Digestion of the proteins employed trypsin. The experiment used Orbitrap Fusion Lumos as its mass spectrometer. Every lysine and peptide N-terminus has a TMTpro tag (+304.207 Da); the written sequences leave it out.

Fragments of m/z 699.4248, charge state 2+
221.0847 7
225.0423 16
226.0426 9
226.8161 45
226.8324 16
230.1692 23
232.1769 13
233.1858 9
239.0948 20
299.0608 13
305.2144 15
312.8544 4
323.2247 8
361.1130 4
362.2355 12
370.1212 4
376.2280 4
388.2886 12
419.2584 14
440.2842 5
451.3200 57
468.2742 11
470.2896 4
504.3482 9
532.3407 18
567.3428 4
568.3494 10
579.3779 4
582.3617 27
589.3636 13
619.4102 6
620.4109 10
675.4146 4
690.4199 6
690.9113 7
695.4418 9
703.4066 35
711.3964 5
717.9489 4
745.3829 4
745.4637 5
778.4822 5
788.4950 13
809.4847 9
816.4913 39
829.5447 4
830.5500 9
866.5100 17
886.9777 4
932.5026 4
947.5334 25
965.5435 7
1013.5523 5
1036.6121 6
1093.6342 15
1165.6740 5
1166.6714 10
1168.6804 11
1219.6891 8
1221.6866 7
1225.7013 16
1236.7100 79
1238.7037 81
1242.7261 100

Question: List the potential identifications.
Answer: GGLGNLMK (0.99)

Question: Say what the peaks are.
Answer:
m/z 305.2144: cleaved tag
m/z 362.2355: b1
m/z 419.2584: b2
m/z 451.3200: y1
m/z 504.3482: a3
m/z 532.3407: b3
m/z 582.3617: y2
m/z 589.3636: b4
m/z 675.4146: a5
m/z 690.4199: parent-H2O^2+
m/z 690.9113: parent-NH3^2+
m/z 695.4418: y3
m/z 703.4066: b5
m/z 788.4950: a6
m/z 809.4847: y4
m/z 816.4913: b6
m/z 866.5100: y5
m/z 947.5334: b7
m/z 1036.6121: y7

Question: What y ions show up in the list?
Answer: y1, y2, y3, y4, y5 and y7.

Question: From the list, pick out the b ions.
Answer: b1, b2, b3, b4, b5, b6 and b7.